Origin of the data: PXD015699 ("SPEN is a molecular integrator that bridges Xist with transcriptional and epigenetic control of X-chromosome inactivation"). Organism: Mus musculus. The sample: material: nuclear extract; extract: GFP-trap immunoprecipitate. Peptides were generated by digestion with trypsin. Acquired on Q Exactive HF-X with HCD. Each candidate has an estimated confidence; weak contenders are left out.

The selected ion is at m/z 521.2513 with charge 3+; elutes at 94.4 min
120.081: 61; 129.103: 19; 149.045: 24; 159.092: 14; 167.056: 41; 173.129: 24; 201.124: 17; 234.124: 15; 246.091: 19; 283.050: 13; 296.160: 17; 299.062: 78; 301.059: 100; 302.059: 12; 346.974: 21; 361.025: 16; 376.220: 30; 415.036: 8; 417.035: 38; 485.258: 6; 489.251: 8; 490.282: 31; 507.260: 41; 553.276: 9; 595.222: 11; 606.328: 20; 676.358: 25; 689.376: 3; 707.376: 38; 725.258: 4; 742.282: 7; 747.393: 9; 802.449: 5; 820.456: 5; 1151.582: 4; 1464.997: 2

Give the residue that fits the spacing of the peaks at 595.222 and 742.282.
Taking the difference yields 147.060, in agreement with phenylalanine (F), residue mass 147.068.

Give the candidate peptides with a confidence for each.
MNFSDFLTVMTQK
ID confidence: 0.99

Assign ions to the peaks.
120.08 = immonium F, 507.26 = y4, 707.38 = y6, 376.22 = y3, 606.33 = y5, 129.10 = y1-18, 246.09 = b2, 595.22 = b5, 489.25 = y4-18, 742.28 = b6, 802.45 = y7-18, 820.46 = y7, 1151.58 = y10-18, 725.26 = b6-17

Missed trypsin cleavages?
The peptide contains none.